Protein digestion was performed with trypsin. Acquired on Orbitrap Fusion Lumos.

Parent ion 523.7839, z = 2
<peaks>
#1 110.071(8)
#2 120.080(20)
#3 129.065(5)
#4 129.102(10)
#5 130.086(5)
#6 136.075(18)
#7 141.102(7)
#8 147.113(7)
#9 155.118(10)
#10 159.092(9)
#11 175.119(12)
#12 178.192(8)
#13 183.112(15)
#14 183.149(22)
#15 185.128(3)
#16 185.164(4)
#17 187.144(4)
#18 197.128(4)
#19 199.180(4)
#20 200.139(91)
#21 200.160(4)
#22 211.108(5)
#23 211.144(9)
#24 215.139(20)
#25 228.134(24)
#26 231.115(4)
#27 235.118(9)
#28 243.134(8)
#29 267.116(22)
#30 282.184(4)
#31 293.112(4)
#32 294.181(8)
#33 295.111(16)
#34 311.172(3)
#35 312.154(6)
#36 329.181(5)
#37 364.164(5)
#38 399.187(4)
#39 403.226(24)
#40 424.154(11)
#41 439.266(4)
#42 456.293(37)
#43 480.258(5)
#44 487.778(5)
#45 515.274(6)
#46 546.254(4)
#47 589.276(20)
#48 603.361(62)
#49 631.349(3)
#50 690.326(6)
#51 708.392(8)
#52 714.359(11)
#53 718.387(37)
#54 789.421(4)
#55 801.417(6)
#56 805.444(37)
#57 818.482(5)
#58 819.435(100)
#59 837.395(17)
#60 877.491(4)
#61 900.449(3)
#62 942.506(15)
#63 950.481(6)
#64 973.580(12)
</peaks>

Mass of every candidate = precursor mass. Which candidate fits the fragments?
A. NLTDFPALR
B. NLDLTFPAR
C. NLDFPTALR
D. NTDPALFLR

A

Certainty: 99%
Annotation:
mz,ion
175.119,y1
456.293,y4
603.361,y5
718.387,y6
819.435,y7
228.134,b2
329.181,b3
439.266,y4-NH3
801.417,y7-H2O
211.108,b2-NH3
311.172,b3-H2O
312.154,b3-NH3
200.139,a2
515.274,parent-NH3 2+
185.128,internal-AL
187.144,internal-LT-CO
197.128,internal-LT-H2O
215.139,internal-LT
120.080,imm F